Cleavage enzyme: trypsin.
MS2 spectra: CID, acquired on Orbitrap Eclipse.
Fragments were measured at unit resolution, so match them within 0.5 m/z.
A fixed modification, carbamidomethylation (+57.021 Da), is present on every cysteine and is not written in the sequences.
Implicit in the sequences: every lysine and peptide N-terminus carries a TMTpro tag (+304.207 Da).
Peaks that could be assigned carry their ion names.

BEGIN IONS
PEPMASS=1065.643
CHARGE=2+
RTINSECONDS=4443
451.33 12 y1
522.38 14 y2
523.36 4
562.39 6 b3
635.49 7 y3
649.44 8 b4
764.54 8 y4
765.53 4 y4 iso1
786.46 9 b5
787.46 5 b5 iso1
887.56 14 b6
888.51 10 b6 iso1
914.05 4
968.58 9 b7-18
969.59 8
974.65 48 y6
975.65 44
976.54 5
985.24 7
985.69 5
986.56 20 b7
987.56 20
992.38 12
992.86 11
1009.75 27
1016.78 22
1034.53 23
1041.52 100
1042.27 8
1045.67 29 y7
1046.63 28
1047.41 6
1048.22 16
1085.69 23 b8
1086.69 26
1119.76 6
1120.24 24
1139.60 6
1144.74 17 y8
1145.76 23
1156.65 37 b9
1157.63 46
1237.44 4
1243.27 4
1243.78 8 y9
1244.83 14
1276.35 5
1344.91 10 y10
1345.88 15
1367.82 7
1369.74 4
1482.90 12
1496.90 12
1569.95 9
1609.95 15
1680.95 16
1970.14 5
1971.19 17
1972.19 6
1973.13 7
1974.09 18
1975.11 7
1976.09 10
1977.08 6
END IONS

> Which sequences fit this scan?
GSLSHTVVAPIEIAK [confident, 99%]

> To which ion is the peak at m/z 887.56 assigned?
The peak at m/z 887.56 belongs to b6, i.e. the first 6 residues (GSLSHT), charge 1+.

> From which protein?
Large ribosomal subunit protein uL6 (rplF, A0A291QE32), residues 31 to 45.

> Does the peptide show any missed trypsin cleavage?
No site was missed.

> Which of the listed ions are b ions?
b3, b4, b5, b6, b7, b8 and b9.